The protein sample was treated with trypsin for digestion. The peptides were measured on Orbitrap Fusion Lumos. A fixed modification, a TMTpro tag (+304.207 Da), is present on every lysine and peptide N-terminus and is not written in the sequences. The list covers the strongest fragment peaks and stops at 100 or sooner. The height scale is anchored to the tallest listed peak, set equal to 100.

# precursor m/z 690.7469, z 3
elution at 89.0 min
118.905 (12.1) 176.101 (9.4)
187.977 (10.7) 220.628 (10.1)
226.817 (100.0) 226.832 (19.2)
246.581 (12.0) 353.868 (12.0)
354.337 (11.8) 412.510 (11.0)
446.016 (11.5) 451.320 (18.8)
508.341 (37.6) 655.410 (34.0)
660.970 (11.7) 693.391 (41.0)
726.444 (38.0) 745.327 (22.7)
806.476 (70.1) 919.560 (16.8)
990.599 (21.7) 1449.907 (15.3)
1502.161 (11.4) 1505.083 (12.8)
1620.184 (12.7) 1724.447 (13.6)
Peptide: MISGILASPGIAFGK
Reliability: high
Other candidates: none
Mods: only the fixed ones
Chemical formula: C83[13C]14H162N18[15N]4O24S
Calculated mass: 2069.2204 Da
Precursor error: -0.7 ppm
Stretches of unproven order: M1-G4, S8-I11
Explained peaks: 451.320 is y1; 508.341 is y2; 655.410 is y3; 726.444 is y4; 693.391 is b4; 806.476 is b5; 919.560 is b6; 990.599 is b7